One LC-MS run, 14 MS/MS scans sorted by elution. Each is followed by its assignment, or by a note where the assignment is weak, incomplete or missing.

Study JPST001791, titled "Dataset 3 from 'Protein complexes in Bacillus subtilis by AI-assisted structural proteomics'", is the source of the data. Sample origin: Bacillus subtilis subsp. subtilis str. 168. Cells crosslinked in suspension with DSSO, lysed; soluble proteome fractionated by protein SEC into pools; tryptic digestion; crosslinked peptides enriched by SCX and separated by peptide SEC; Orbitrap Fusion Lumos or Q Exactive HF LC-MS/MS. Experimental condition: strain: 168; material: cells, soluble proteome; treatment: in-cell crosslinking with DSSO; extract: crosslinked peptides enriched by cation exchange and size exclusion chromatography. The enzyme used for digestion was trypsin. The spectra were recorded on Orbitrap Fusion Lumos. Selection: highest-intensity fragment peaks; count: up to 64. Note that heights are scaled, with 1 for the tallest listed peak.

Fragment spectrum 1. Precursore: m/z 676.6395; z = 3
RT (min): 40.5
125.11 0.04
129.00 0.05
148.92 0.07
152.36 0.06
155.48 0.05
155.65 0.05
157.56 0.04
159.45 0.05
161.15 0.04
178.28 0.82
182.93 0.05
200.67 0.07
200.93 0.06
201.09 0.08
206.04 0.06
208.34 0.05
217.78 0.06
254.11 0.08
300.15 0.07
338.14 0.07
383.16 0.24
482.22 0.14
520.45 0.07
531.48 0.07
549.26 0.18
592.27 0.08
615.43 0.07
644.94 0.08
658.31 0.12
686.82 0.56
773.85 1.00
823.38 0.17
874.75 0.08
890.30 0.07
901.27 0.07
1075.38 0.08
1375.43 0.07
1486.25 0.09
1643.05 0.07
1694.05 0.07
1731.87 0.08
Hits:
1) [-17.0265]-QAAEVC[+71.0371]GGGGGGRPDMAQAGGK (60%)
2) anything else (40%)
Ion assignments: {"201.09": "internal-AE", "254.11": "b3", "300.15": "internal-AEV", "383.16": "b4", "482.22": "b5", "592.27": "y19+++", "658.31": "y15++", "686.82": "y16++", "773.85": "y17++", "823.38": "y18++"}

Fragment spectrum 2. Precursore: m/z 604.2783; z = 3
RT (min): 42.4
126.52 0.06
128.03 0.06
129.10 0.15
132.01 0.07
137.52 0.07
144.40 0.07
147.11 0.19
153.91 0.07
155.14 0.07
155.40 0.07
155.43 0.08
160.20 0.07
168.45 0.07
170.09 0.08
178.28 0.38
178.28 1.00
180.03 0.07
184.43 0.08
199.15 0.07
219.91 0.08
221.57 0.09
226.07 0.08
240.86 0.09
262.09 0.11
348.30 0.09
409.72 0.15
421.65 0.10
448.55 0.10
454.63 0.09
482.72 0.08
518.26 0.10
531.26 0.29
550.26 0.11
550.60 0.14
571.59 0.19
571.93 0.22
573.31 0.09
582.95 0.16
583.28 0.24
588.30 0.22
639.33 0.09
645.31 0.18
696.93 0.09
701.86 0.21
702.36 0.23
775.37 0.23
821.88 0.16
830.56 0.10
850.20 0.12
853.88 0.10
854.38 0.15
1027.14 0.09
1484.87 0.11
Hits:
1) NM(ox)M(ox)IDIGADDKEDAIK (90%)
Molecular formula: C73H123N19O30S2 | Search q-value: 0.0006 | Source protein: Putative aminopeptidase YtoP (ytoP, O34924) | Species: Bacillus subtilis
Ion assignments: {"129.10": "y1-H2O", "147.11": "y1", "262.09": "b2", "409.72": "y7++", "531.26": "y10++", "582.95": "precursor-CH4SO+++", "583.28": "precursor-CH4SO+++ isotope", "645.31": "y12++", "701.86": "y13++", "702.36": "y13++ isotope", "775.37": "y14++"}

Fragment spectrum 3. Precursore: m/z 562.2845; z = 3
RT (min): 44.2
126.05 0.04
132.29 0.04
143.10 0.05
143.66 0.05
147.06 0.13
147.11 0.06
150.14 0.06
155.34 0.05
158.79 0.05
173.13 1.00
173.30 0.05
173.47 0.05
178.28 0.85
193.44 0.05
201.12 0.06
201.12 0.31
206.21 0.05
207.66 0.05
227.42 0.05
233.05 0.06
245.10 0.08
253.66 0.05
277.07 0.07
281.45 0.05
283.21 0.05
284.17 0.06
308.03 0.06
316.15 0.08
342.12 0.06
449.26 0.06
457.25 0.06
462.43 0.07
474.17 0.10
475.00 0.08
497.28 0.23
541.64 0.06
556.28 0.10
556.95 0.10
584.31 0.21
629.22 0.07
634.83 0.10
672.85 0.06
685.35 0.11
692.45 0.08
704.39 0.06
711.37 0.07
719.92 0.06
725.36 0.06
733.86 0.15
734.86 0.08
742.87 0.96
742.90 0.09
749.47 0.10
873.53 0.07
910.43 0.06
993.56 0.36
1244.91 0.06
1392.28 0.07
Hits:
1) SLDTTC[+71.0371]PM[+15.9949]GPVLVHK (90%)
Source protein: Oxaloacetate tautomerase YisK (yisK, O06724) | Species: Bacillus subtilis
Ion assignments: {"147.11": "y1", "173.13": "a2", "201.12": "b2", "245.10": "internal-PM[+15.9949]", "284.17": "y2", "316.15": "b3", "497.28": "y9++", "556.28": "precursor-H2O+++", "584.31": "y10++", "634.83": "y11++", "685.35": "y12++", "692.45": "y6", "733.86": "y13-H2O++", "742.87": "y13++", "749.47": "y7", "993.56": "y9"}

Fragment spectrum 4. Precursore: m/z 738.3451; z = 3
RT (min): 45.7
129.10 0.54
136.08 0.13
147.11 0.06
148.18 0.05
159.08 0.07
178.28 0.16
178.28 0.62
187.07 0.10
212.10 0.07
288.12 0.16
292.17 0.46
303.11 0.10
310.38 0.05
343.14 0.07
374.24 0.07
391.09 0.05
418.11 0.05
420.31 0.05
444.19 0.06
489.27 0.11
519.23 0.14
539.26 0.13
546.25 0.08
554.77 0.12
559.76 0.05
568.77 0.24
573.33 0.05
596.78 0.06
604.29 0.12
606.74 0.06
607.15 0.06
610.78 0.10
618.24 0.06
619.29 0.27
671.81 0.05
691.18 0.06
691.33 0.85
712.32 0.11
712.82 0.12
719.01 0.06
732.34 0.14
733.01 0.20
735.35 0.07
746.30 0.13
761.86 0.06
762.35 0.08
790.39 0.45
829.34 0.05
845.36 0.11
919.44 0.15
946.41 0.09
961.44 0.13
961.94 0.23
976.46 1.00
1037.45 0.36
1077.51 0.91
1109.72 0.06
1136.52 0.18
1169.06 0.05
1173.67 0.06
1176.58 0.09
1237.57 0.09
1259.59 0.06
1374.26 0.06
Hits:
1) YKPNMTC[+71.0371]QVTGEVSDDNLK (90%)
Source protein: Transition state regulatory protein AbrB (abrB, P08874) | Species: Bacillus subtilis
Ion assignments: {"129.10": "y1-H2O", "136.08": "Y immonium", "147.11": "y1", "159.08": "internal-TG", "187.07": "internal-GE", "212.10": "internal-PN", "288.12": "internal-TGE", "292.17": "b2", "303.11": "internal-C[+71.0371]Q", "343.14": "internal-PNM", "374.24": "y3", "444.19": "internal-PNMT", "489.27": "y4", "519.23": "b8++", "539.26": "y10++", "559.76": "b9-H2O++", "568.77": "b9++", "604.29": "y5", "618.24": "internal-PNMTC[+71.0371]", "619.29": "b10++", "691.33": "y6", "712.32": "b12++", "712.82": "b12++ isotope", "732.34": "precursor-H2O+++", "735.35": "b6", "746.30": "internal-PNMTC[+71.0371]Q", "761.86": "b13++", "762.35": "b13++ isotope", "790.39": "y7", "919.44": "y8", "961.44": "y17++", "961.94": "y17++ isotope", "976.46": "y9", "1037.45": "b8", "1077.51": "y10", "1136.52": "b9", "1176.58": "y11", "1237.57": "b10"}

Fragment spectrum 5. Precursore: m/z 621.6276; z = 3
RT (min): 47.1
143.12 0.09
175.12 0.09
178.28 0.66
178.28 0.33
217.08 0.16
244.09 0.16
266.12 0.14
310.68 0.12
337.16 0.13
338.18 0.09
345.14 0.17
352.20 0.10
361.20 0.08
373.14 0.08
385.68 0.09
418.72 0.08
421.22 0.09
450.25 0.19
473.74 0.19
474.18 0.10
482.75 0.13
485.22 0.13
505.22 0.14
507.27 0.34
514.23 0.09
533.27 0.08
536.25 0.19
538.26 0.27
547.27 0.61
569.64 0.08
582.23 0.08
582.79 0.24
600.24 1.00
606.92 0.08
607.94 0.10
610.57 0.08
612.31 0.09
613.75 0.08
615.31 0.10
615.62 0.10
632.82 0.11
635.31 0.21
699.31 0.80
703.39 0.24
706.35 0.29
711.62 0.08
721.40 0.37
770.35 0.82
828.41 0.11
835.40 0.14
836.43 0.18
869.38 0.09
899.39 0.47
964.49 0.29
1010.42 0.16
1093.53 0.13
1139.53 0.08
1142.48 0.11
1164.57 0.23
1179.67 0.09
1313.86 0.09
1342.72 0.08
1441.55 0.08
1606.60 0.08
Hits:
1) HQALGLTDQEAVDM(ox)YR (99%)
Molecular formula: C78H123N23O28S | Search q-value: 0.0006 | Source protein: 2-oxoisovalerate dehydrogenase subunit alpha (bfmBAA, P37940) | Species: Bacillus subtilis
Ion assignments: {"175.12": "y1", "217.08": "internal-TD", "244.09": "internal-DQ", "266.12": "b2", "310.68": "b6++", "337.16": "b3", "338.18": "y2", "345.14": "internal-TDQ", "352.20": "b7-H2O++", "361.20": "b7++", "373.14": "internal-DQE", "385.68": "y6++", "418.72": "b8++", "421.22": "y3-CH4SO", "450.25": "b4", "473.74": "b9-H2O++", "474.18": "internal-TDQE", "482.75": "b9++", "485.22": "y3", "505.22": "y8-H2O++", "507.27": "b5", "514.23": "y8++", "536.25": "y4-CH4SO", "538.26": "b10-H2O++", "547.27": "b10++", "582.23": "y4-H2O", "582.79": "b11++", "600.24": "y4", "613.75": "y10-NH3++", "615.62": "precursor-H2O+++", "635.31": "y5-CH4SO", "699.31": "y5", "703.39": "b7-H2O", "706.35": "y6-CH4SO", "721.40": "b7", "770.35": "y6", "835.40": "y7-CH4SO", "836.43": "b8", "899.39": "y7", "964.49": "b9", "1010.42": "y8-NH3", "1093.53": "b10", "1142.48": "y9", "1164.57": "b11"}

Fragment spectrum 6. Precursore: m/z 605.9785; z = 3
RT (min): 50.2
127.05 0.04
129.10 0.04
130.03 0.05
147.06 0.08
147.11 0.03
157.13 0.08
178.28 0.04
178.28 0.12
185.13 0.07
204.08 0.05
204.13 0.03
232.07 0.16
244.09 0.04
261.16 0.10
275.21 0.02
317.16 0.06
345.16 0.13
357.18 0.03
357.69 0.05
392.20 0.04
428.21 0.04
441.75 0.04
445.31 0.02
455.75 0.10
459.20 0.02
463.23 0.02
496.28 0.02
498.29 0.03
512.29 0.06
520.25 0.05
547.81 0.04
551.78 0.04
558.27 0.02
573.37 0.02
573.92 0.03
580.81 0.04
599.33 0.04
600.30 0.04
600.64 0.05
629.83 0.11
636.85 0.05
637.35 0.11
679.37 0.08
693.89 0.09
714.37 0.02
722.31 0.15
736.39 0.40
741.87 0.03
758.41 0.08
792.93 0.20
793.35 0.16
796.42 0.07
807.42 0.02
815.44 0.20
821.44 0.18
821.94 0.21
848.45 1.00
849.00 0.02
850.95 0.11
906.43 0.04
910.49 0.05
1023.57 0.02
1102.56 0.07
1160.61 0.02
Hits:
1) C[+71.0371]GINVRPVIADSGAMGGK (90%)
Source protein: Proline--tRNA ligase (proS, O31755) | Species: Bacillus subtilis
Ion assignments: {"129.10": "y1-H2O", "147.06": "a1", "147.11": "y1", "157.13": "internal-IA-CO", "185.13": "internal-IA", "204.08": "a2", "204.13": "y2", "232.07": "b2", "261.16": "y3", "317.16": "a3", "345.16": "b3", "357.69": "b6++", "392.20": "y4", "455.75": "b8++", "459.20": "b4", "463.23": "y5", "496.28": "internal-PVIAD", "512.29": "b9++", "520.25": "y6", "547.81": "b10++", "551.78": "y12++", "558.27": "b5", "600.30": "precursor-NH3+++", "600.64": "precursor-NH3+++ isotope", "629.83": "y13++", "679.37": "y14++", "714.37": "b6", "722.31": "y8", "736.39": "y15++", "792.93": "y16++", "793.35": "y9", "821.44": "y17++", "821.94": "y17++ isotope", "906.43": "y10", "910.49": "b8", "1023.57": "b9", "1102.56": "y12"}

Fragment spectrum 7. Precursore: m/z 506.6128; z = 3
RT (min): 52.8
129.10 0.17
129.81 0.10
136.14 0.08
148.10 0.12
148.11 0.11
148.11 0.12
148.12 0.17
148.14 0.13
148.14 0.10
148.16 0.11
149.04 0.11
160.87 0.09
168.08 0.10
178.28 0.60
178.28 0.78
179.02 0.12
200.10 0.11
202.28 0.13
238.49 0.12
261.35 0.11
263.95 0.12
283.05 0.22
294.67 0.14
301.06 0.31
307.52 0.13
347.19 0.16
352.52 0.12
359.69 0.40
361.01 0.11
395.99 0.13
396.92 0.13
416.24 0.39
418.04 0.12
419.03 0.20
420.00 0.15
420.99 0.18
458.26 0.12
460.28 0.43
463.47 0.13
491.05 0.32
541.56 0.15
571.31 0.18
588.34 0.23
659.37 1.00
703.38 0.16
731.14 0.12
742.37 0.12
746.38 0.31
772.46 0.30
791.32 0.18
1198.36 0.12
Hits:
1) IM(ox)KDELIAQLAEK (90%)
Molecular formula: C66H116N16O22S | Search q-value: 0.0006 | Source protein: RNA polymerase sigma-D factor (sigD, P10726) | Species: Bacillus subtilis
Ion assignments: {"129.10": "y1-H2O", "294.67": "y5++", "347.19": "y3", "460.28": "y4", "571.31": "y5-NH3", "588.34": "y5", "659.37": "y6", "746.38": "b6", "772.46": "y7"}

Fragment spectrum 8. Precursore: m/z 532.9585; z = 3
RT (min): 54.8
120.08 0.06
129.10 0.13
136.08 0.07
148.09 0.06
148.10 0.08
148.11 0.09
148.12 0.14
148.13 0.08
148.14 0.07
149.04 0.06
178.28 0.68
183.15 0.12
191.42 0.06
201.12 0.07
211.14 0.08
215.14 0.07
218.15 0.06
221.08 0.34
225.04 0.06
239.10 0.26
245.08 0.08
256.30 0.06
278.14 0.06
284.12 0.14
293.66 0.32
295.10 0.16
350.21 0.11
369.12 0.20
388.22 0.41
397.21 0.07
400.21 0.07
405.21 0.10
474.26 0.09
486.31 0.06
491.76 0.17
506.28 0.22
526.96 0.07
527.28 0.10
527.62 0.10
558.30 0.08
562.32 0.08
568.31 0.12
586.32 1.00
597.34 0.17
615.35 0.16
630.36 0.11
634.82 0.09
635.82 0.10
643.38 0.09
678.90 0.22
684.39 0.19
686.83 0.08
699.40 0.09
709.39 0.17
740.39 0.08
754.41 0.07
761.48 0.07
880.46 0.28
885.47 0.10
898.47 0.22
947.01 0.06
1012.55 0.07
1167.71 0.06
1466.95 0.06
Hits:
1) EKPLFPGELPTPSGK (90%)
Molecular formula: C74H117N17O22 | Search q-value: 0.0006 | Source protein: Probable oxidoreductase YoaE (yoaE, C0SP82) | Species: Bacillus subtilis
Ion assignments: {"120.08": "F immonium", "129.10": "y1-H2O", "284.12": "internal-PGE", "293.66": "y6++", "350.21": "y7++", "388.22": "y4", "397.21": "internal-PGEL", "486.31": "internal-KPLF", "491.76": "y10++", "506.28": "b9++", "526.96": "precursor-H2O+++", "527.28": "precursor-NH3+++", "568.31": "y6-H2O", "586.32": "y6", "597.34": "b5-H2O", "615.35": "b5", "699.40": "y7", "880.46": "b8-H2O", "885.47": "y9", "898.47": "b8"}

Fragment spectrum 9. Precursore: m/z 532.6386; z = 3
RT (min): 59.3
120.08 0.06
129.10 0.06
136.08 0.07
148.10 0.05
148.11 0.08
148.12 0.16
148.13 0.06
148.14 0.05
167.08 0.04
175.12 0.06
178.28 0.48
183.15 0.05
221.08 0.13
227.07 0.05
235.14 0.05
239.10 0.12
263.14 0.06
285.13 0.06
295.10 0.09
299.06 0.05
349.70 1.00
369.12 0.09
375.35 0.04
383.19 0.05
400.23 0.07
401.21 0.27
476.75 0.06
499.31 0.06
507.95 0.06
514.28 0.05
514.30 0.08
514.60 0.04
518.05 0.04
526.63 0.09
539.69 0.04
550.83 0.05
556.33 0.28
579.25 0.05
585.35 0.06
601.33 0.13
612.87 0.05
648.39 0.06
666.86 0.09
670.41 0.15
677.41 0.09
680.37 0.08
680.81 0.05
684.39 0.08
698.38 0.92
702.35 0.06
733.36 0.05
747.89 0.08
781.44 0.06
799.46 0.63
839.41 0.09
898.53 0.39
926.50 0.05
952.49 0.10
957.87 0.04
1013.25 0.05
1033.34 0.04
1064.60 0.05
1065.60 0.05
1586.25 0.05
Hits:
1) KSIEVIEVPSIPER (99%)
Molecular formula: C71H122N18O23 | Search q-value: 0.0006 | Source protein: Mannose-6-phosphate isomerase ManA (manA, O31646) | Species: Bacillus subtilis
Ion assignments: {"175.12": "y1", "349.70": "y6++", "400.23": "b7++", "401.21": "y3", "514.30": "y4", "526.63": "precursor-H2O+++", "601.33": "y5", "670.41": "b6", "680.37": "y6-H2O", "698.38": "y6", "781.44": "b7-H2O", "799.46": "b7", "898.53": "b8", "926.50": "y8", "1064.60": "b10-H2O", "1065.60": "b10-H2O isotope"}

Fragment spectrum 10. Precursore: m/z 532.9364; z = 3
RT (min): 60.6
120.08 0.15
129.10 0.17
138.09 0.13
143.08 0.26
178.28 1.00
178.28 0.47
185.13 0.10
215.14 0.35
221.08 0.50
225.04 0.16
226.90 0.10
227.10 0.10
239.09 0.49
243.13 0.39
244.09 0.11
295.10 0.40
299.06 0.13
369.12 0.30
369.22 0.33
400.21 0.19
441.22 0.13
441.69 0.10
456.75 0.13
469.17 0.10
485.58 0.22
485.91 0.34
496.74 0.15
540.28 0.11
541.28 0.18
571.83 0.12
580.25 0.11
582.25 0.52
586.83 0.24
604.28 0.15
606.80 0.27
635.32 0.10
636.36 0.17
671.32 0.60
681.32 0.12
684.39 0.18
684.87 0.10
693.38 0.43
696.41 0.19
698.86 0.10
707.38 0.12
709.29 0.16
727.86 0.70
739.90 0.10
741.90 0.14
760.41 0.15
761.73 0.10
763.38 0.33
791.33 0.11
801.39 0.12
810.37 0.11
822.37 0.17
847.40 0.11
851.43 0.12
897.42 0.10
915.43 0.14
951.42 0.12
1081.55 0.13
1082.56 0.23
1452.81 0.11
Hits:
1) AAIEMLENEFSSKK (90%)
Molecular formula: C69H113N17O24S | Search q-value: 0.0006 | Source protein: N-acetyl-alpha-D-glucosaminyl L-malate synthase (bshA, P42982) | Species: Bacillus subtilis
Ion assignments: {"120.08": "F immonium", "129.10": "y1-H2O", "143.08": "b2", "485.58": "y12+++", "485.91": "y12+++ isotope", "541.28": "y9++", "606.80": "y10++", "671.32": "y11++", "707.38": "y6-H2O", "727.86": "y12++", "763.38": "y13++", "1081.55": "y9"}

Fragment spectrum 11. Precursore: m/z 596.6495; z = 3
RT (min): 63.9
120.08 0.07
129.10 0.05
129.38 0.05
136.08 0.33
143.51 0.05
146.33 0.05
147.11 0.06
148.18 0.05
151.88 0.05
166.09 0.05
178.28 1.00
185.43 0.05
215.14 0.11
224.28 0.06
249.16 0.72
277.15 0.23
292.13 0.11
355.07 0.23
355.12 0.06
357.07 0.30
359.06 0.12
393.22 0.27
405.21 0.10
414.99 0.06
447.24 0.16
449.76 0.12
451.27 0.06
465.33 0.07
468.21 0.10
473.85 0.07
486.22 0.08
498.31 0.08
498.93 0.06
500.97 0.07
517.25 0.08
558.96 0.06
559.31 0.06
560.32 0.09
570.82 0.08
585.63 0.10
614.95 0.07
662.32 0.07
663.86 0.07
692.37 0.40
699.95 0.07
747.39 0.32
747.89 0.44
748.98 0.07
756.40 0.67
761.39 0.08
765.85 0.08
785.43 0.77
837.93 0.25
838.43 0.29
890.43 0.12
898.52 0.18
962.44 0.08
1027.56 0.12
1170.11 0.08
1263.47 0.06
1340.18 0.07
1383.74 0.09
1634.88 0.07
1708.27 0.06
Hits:
1) IYQGADLELPQIHYK (99%)
Molecular formula: C83H126N20O24 | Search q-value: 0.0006 | Source protein: Surfactin synthase subunit 2 (srfAB, Q04747) | Species: Bacillus subtilis
Ion assignments: {"129.10": "y1-H2O", "136.08": "Y immonium", "147.11": "y1", "249.16": "a2", "277.15": "b2", "292.13": "internal-YQ", "393.22": "y6++", "405.21": "b3", "447.24": "y3", "449.76": "y7++", "558.96": "y14+++", "560.32": "y4", "570.82": "y9++", "663.86": "y11++", "692.37": "y12++", "747.39": "y13-H2O++", "747.89": "y13-NH3++", "756.40": "y13++", "761.39": "b7", "785.43": "y6", "837.93": "y14++", "838.43": "y14++ isotope", "890.43": "b8", "898.52": "y7", "1027.56": "y8", "1383.74": "y12"}

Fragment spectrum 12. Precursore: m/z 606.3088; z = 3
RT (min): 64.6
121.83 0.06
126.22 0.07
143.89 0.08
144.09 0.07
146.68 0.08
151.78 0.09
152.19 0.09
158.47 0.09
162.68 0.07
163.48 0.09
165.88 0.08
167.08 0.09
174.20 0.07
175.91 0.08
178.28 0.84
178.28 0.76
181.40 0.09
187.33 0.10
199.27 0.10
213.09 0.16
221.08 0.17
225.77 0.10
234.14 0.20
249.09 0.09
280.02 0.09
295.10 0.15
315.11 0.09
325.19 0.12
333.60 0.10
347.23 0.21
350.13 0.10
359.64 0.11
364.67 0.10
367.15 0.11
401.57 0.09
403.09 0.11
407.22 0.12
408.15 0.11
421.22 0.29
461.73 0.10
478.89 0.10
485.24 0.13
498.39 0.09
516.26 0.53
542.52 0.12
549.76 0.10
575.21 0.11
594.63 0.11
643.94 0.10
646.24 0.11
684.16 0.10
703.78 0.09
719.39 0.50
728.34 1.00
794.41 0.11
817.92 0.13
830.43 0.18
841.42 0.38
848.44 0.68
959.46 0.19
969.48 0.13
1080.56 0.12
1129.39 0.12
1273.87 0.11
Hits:
1) DRMLPDLQEGDTVLSK (90%)
Molecular formula: C76H129N21O28S | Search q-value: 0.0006 | Source protein: DNA topoisomerase 1 (topA, P39814) | Species: Bacillus subtilis
Ion assignments: {"213.09": "internal-PD", "234.14": "y2", "347.23": "y3", "364.67": "b6++", "421.22": "b7++", "485.24": "b8++", "516.26": "b4", "549.76": "b9++", "719.39": "y7", "728.34": "b6", "830.43": "y8-H2O", "841.42": "b7", "848.44": "y8", "959.46": "y9-NH3", "969.48": "b8"}

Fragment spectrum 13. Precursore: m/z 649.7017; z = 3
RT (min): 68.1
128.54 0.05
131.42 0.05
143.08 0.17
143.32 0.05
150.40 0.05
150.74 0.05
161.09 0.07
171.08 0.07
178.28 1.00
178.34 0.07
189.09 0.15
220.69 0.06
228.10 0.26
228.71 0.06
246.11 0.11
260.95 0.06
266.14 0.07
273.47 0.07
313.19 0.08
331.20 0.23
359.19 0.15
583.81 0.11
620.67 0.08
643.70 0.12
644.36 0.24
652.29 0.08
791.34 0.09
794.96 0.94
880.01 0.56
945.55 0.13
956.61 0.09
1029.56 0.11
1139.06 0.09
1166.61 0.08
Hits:
1) STGLPLVLHGGTGIPTADIK (90%)
Molecular formula: C87H147N23O27 | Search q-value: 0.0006 | Source protein: Probable fructose-bisphosphate aldolase (fbaA, P13243) | Species: Bacillus subtilis
Ion assignments: {"161.09": "a2", "171.08": "b2-H2O", "189.09": "b2", "228.10": "b3-H2O", "246.11": "b3", "331.20": "a4", "359.19": "b4", "583.81": "y12++", "643.70": "precursor-H2O+++", "644.36": "y6", "794.96": "y16++", "880.01": "y18++", "1029.56": "y11", "1166.61": "y12"}

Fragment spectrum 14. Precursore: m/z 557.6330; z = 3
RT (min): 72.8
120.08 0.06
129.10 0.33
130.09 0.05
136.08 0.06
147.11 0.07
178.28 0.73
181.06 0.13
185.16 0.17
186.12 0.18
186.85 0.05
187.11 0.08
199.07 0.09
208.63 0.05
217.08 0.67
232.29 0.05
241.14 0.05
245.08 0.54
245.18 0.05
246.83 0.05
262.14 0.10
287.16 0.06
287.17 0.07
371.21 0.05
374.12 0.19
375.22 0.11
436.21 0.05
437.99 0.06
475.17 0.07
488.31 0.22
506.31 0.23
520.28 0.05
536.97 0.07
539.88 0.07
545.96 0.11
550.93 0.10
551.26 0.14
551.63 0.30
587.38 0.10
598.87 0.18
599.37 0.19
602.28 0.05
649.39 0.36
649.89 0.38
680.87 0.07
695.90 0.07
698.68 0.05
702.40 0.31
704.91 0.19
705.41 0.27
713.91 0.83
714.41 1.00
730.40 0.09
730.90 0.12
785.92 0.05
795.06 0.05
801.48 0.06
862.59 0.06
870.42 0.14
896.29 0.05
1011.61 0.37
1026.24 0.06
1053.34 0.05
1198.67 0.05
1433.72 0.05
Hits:
1) DEETGKPLVDVILDK (99%)
Molecular formula: C73H123N17O27 | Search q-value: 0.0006 | Source protein: 6-phosphogluconate dehydrogenase, NADP(+)-dependent, decarboxylating (gndA, P80859) | Species: Bacillus subtilis
Ion assignments: {"129.10": "y1-H2O", "130.09": "y1-NH3", "147.11": "y1", "186.12": "internal-GK", "217.08": "a2", "245.08": "b2", "262.14": "y2", "287.17": "internal-TGK", "374.12": "b3", "375.22": "y3", "475.17": "b4", "488.31": "y4", "506.31": "y9++", "551.63": "precursor-H2O+++", "587.38": "y5", "598.87": "y11++", "599.37": "y11++ isotope", "649.39": "y12++", "649.89": "y12++ isotope", "702.40": "y6", "704.91": "y13-H2O++", "705.41": "y13-H2O++ isotope", "713.91": "y13++", "714.41": "y13++ isotope", "801.48": "y7", "870.42": "b8", "1011.61": "y9"}